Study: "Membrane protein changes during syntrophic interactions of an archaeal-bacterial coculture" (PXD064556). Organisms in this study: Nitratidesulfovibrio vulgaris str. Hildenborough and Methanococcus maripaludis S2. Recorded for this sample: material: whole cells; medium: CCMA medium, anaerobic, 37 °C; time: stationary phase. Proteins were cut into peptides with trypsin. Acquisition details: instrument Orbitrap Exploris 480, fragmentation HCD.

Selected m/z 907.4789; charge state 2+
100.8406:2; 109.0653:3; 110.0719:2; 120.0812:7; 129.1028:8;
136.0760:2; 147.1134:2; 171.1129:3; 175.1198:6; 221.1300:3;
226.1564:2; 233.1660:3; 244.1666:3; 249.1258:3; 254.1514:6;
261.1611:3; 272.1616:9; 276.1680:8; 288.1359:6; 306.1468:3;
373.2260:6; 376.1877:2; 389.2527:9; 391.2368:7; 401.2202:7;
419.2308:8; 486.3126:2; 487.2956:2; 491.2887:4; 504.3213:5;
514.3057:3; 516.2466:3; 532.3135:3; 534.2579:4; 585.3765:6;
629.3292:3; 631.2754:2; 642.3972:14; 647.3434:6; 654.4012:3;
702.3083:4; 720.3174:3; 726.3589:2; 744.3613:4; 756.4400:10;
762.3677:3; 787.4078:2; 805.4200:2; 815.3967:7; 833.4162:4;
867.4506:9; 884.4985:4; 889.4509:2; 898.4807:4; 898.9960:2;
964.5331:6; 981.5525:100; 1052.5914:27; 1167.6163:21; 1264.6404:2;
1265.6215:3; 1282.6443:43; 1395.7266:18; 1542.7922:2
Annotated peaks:
| m/z | ion |
|---|---|
| 175.12 | y_1 |
| 276.17 | y_2 |
| 389.25 | y_3 |
| 585.38 | y_5 |
| 642.40 | y_6 |
| 756.44 | y_7 |
| 884.50 | y_8 |
| 981.55 | y_9 |
| 1052.59 | y_10 |
| 1167.62 | y_11 |
| 1282.64 | y_12 |
| 1395.73 | y_13 |
| 1542.79 | y_14 |
| 171.11 | b_2 |
| 272.16 | b_3 |
| 419.23 | b_4 |
| 532.31 | b_5 |
| 647.34 | b_6 |
| 762.37 | b_7 |
| 964.53 | y_9-NH3 |
| 1264.64 | y_12-H2O |
| 1265.62 | y_12-NH3 |
| 254.15 | b_3-H2O |
| 401.22 | b_4-H2O |
| 514.31 | b_5-H2O |
| 629.33 | b_6-H2O |
| 744.36 | b_7-H2O |
| 815.40 | b_8-H2O |
| 244.17 | a_3 |
| 391.24 | a_4 |
| 504.32 | a_5 |
| 898.48 | precursor-H2O²⁺ |
| 221.13 | int TF-CO |
| 233.17 | int FL-CO |
| 249.13 | int TF |
| 261.16 | int FL |
| 288.14 | int GTF-H2O |
| 306.15 | int GTF |
| 376.19 | int FLD |
| 120.08 | Imm-F |
Interpretation: LGTFLDDAPQNGPVLTR
P(correct): 99%
Modified residues: none
Elemental formula: C80H128N22O26
Theoretical neutral mass: 1812.9370 Da
Error: +3.4 ppm
Matched intensity: 83%
Backbone bonds with an ion: 14 of 16
Species: Methanococcus maripaludis
Precursor neutral mass: 1812.943 Da
Residues the ladder does not order: L1-G2, P13-V14